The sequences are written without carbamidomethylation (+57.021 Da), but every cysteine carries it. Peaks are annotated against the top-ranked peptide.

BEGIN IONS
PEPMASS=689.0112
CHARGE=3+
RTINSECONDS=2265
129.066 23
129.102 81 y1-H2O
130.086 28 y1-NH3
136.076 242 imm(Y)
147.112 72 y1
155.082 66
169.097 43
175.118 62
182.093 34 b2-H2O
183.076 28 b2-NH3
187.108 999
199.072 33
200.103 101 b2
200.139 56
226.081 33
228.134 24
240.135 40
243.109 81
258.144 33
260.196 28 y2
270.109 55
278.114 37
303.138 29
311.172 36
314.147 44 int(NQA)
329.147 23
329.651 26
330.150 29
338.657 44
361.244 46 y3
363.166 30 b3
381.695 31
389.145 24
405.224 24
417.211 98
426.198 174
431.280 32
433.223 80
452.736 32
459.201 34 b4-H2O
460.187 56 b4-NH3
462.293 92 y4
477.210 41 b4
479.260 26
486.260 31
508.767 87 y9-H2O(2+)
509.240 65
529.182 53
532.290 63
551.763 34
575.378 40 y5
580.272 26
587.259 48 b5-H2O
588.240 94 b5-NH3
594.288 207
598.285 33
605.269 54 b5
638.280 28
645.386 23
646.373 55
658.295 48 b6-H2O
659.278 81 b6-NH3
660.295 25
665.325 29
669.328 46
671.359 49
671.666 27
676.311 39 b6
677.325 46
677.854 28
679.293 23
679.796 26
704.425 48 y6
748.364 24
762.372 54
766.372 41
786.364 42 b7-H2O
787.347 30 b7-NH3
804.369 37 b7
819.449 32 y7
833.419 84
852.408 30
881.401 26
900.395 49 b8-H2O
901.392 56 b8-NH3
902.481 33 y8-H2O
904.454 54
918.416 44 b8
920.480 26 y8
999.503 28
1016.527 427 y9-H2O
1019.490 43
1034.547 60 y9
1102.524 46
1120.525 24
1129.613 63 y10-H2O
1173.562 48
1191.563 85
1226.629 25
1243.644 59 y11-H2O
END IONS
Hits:
#1 QAYNQAQNINTDEITTLK (near certain, 99%)
Calculated monoisotopic mass: 2064.0124 Da; Precursor mass error: -0.3 ppm; Matched intensity: 39%; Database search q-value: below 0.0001

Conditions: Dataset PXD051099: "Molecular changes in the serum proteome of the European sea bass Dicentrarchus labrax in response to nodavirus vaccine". The origin of the sample is Dicentrarchus labrax. Sample details: material: blood serum. The digestion used trypsin. Spectra were acquired on Orbitrap Exploris 480.